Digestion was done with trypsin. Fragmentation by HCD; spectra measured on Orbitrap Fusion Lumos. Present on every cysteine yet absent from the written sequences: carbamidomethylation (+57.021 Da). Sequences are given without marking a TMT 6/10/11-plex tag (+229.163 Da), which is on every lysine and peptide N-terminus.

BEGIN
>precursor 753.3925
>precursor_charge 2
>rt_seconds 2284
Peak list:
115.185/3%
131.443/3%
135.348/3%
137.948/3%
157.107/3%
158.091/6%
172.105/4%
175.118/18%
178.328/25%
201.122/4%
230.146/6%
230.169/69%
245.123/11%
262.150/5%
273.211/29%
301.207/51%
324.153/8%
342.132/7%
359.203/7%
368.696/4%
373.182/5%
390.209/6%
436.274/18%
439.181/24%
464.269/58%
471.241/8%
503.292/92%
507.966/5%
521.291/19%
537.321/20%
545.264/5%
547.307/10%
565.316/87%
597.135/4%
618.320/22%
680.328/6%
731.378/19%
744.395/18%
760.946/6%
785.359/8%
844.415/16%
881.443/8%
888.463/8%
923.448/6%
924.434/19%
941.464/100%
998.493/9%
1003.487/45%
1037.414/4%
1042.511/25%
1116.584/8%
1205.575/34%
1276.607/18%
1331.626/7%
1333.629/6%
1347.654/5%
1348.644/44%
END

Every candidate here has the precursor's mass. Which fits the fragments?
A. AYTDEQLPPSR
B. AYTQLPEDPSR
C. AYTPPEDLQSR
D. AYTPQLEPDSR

C (AYTPPEDLQSR). Matched b and y ions: 10 for A, 10 for B, 16 for C and 10 for D.

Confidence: 0.99
Explained peaks:
y(1)-H2O+: 157.107
y(1)-NH3+: 158.091
y(1)+: 175.118
tag ion: 230.169
y(2)-NH3+: 245.123
y(2)+: 262.150
a(1)+: 273.211
b(1)+: 301.207
PPE internal: 324.153
y(3)-NH3+: 373.182
y(3)+: 390.209
a(2)+: 436.274
PPED internal: 439.181
b(2)+: 464.269
y(8)++: 471.241
y(4)+: 503.292
a(3)+: 537.321
b(3)-H2O+: 547.307
b(3)+: 565.316
y(5)+: 618.320
precursor-H2O++: 744.395
y(7)+: 844.415
b(6)+: 888.463
y(8)-H2O+: 923.448
y(8)-NH3+: 924.434
y(8)+: 941.464
b(7)+: 1003.487
y(9)+: 1042.511
b(8)+: 1116.584
y(10)+: 1205.575